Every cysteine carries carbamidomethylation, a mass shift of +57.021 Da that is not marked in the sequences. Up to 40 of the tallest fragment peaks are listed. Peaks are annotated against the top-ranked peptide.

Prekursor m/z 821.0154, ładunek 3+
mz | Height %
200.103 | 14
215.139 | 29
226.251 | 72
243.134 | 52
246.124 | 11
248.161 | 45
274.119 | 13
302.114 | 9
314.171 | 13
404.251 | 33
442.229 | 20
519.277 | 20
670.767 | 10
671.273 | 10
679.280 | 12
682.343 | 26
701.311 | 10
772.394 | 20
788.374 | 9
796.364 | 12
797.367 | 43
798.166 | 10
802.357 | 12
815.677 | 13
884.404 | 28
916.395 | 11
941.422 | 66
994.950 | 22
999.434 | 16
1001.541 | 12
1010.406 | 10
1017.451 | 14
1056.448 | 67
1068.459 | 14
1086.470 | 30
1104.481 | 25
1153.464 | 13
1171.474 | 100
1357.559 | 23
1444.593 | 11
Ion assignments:
1171.474  y11
1056.448  y10
941.422  y9
243.134  b2
248.161  y2
797.367  y7
404.251  y4
1086.470  b12-H2O
215.139  a2
884.404  y8
682.343  y6
1104.481  b12
1357.559  y12
519.277  y5
442.229  b4
999.434  b11-H2O
200.103  internal AQ
1017.451  b11
1153.464  y11-H2O
314.171  b3
274.119  internal SW
679.280  y12²⁺
802.357  b8
246.124  internal SW-CO
1444.593  y13
916.395  b10
1010.406  y20²⁺
671.273  y12-NH3²⁺ M+1
701.311  b7
670.767  y12-NH3²⁺
302.114  internal WD
Candidate sequences:
* LEAQGN(deam)STGGTSWDDGSDYDGVTK: fairly high, 95%
Elemental formula: C101H149N27O45
Calculated mass: 2460.0201 Da
Cleavages seen: 17 of 23
Protein's organism: Arabidopsis thaliana
Observed mass: 2460.024 Da
Stretches of unproven order: L1-E2, G5-S7, G21-V22, T23-K24

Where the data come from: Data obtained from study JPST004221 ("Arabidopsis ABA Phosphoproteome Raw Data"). Sample from Arabidopsis thaliana. Protease for the digest: trypsin. MS2 spectra: HCD, acquired on Q Exactive.